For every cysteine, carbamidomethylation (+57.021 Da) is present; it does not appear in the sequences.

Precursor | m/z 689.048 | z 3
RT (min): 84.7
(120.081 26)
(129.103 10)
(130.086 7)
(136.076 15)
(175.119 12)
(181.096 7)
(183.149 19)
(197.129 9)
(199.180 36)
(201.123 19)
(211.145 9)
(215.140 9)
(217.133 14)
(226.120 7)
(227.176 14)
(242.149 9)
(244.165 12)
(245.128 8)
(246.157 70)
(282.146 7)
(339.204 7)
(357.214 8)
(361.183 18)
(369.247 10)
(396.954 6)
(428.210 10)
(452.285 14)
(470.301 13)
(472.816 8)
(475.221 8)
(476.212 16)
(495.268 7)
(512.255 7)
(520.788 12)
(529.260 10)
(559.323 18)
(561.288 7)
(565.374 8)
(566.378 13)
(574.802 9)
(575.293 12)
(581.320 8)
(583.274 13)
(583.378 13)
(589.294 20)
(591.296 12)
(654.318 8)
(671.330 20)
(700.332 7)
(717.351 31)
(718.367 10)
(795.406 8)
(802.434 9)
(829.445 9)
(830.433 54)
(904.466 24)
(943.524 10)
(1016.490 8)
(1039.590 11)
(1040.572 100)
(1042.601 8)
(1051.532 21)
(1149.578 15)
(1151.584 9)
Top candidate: IIAATIENAQPILQIDN[Deamidated]AR [almost certain, 99%]
Modified residues: deamidation on N17; Calculated mass: 2064.1215 Da; Cleavages seen: 13 of 18; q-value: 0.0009
Annotation:
mz,ion
175.119,y1+
181.096,y3++
183.149,int. PI-CO
197.129,int. TI-H2O
199.180,a2+
211.145,int. PI
215.140,int. TI
226.120,int. QP
227.176,b2+
242.149,int. LQ
246.157,y2+
339.204,int. QPI
357.214,int. IAAT
361.183,y3+
369.247,b4+
452.285,b5-H2O+
470.301,b5+
476.212,y4+
520.788,y9++
565.374,b6-H2O+
583.378,b6+
589.294,y5+
700.332,y6-NH3+
717.351,y6+
830.433,y7+
943.524,y8+
1040.572,y9+
1151.584,y10-NH3+

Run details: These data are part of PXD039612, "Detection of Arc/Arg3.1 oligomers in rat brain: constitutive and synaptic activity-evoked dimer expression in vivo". The sample material stems from Rattus norvegicus. The digestion used trypsin. Acquisition details: instrument Orbitrap Exploris 480, fragmentation HCD.